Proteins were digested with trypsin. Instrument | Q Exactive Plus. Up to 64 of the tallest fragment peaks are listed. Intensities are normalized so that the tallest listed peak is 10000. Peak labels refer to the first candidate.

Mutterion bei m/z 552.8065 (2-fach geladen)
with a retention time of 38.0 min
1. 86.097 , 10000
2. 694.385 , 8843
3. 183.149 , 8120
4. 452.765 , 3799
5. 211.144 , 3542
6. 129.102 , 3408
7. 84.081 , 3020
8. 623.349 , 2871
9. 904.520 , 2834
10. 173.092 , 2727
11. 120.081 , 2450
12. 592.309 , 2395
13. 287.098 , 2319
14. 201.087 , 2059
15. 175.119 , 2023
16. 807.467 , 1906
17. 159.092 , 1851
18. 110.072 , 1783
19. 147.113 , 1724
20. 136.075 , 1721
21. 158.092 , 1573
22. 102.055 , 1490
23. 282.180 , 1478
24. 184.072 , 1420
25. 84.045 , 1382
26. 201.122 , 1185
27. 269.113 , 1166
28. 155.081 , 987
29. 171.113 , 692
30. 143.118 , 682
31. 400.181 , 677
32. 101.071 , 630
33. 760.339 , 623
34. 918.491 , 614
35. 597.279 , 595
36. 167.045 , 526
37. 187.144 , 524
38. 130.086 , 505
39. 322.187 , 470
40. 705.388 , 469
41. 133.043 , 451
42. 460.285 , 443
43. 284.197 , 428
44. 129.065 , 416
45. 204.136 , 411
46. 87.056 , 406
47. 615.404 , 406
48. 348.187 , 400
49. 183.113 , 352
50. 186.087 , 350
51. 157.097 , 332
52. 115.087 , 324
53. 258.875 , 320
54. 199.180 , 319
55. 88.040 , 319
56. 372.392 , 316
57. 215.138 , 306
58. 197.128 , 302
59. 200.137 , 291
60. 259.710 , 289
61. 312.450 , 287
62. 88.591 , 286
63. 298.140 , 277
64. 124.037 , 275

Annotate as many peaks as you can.
86.097 [immonium L/I]; 694.385 [y6]; 183.149 [int. PI-CO]; 452.765 [y8++]; 211.144 [int. PI]; 623.349 [y5]; 904.520 [y8]; 173.092 [a2]; 201.087 [b2]; 175.119 [y1]; 807.467 [y7]; 136.075 [immonium Y]; 158.092 [y1-NH3]; 102.055 [immonium E]; 282.180 [int. PIA]; 84.045 [immonium E-H2O]; 187.144 [int. LT-CO]; 460.285 [y4]; 215.138 [int. LT]; 197.128 [int. LT-H2O]; 298.140 [b3]

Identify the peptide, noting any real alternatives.
AEPIAYALTR
Chance of being right: 0.99

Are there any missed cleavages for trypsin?
Zero.

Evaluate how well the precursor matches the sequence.
Calc. m/z 552.8060, error +0.8 ppm.

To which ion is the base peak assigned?
The identity of the m/z 86.097 peak is immonium L/I: the immonium ion of leucine or isoleucine.

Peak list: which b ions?
b2 and b3.